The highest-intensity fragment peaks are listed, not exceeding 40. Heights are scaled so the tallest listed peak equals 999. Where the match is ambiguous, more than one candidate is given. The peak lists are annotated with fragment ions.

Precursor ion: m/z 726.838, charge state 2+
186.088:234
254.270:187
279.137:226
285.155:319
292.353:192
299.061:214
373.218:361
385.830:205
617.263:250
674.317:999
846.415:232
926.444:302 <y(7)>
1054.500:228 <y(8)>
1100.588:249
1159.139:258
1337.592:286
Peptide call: GFGHQVC(+57.02)TDYLR
Probability: 0.60
Lower-ranked matches: something unlisted [0.40]
Observed mass: 1451.661 Da

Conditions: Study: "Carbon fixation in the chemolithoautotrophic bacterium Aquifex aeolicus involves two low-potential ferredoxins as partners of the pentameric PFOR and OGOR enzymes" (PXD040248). Species: Aquifex aeolicus. Experimental condition: strain: VF5; material: cells; medium: SME mineral medium with H2/CO2 and thiosulfate; time: late exponential phase; extract: soluble fraction. Peptides were produced with trypsin as the protease. MS2 spectra: HCD, acquired on Q Exactive.